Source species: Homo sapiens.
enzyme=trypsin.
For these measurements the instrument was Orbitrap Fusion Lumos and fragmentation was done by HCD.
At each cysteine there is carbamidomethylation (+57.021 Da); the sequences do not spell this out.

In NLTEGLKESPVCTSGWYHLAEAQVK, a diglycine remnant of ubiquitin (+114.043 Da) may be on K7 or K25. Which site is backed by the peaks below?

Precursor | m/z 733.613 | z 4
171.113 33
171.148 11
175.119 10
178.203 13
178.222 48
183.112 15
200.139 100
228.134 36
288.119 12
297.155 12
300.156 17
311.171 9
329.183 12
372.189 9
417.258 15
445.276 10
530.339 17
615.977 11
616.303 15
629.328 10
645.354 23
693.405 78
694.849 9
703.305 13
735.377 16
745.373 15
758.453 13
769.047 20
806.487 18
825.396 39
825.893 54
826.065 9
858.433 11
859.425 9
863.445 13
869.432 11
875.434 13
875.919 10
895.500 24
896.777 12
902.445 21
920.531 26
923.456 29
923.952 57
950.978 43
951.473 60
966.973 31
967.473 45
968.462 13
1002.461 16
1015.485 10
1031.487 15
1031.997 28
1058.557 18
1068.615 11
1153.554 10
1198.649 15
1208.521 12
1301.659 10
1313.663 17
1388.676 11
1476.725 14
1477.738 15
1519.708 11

Ion(s) y8 at 895.500, y16++ at 923.456 and y17++ at 966.973: match for K7, no match for K25. The modified residue is K7: NLTEGLK[GG]ESPVCTSGWYHLAEAQVK.

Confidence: 0.99
Peak annotations: 200.139 = a2; 228.134 = b2; 288.119 = internal TEG; 300.156 = internal EGL; 311.171 = b3-H2O; 329.183 = b3; 445.276 = y4; 615.977 = y16+++; 645.354 = y6; 694.849 = y12++; 745.373 = y13++; 758.453 = y7; 825.396 = y14++; 825.893 = y14++ iso1; 895.500 = y8; 923.456 = y16++; 923.952 = y16++ iso1; 966.973 = y17++; 967.473 = y17++ iso1; 1031.487 = y18++; 1031.997 = y18++ iso1; 1058.557 = y9; 1301.659 = y11; 1388.676 = y12